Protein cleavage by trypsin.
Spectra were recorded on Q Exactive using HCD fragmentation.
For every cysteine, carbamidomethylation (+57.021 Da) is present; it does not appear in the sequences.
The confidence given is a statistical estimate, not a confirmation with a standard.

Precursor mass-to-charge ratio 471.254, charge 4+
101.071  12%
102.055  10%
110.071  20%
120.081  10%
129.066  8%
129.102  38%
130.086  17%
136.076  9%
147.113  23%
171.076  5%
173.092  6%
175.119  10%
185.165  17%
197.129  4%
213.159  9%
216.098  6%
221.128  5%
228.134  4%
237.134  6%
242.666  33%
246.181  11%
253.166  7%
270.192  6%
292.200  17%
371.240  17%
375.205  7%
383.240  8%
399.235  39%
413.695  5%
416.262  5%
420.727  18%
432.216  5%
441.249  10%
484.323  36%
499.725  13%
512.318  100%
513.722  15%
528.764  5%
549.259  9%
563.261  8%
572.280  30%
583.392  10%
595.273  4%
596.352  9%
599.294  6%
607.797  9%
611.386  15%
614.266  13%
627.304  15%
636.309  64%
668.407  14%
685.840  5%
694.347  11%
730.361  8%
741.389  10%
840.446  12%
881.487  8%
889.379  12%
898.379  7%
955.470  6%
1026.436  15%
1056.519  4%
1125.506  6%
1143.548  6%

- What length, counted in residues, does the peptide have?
  Number of residues: 16.

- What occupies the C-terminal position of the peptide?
  K = lysine.

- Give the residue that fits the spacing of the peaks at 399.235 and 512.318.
  The step is 113.083; leucine or isoleucine (L/I) has residue mass 113.084 and matches it.

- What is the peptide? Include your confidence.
  LREIVGASTN[+0.9840]WRDHVK
Confidence: secure, 99%

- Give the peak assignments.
  101.071 GA-CO internal, 102.055 immonium E, 110.071 immonium H, 129.066 GA internal, 129.102 y1-H2O, 130.086 y1-NH3, 147.113 y1, 185.165 IV-CO internal, 213.159 IV internal, 216.098 GAS internal, 228.134 VGA internal, 237.134 HV internal, 246.181 y2, 253.166 b2-NH3, 270.192 b2, 371.240 a3, 383.240 y3, 399.235 b3, 420.727 y6++, 484.323 a4, 512.318 b4, 528.764 y8++, 572.280 y9++, 583.392 a5, 595.273 WRDH internal, 607.797 y10++, 611.386 b5, 627.304 y11-H2O++, 636.309 y11++, 668.407 b6, 685.840 y12++, 840.446 y6, 955.470 y7, 1056.519 y8, 1143.548 y9

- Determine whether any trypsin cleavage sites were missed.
  Yes, 2: after R2 and R12.

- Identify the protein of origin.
  Acyl-coenzyme A thioesterase 9, mitochondrial (ACOT9, Q9Y305), residues 44 to 59.

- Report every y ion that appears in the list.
  y1, y2, y3, y6, y7, y8, y9, y10, y11 and y12.

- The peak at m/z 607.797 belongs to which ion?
  For m/z 607.797, the assignment is y10++: the last 10 residues (ASTNWRDHVK), charge 2+.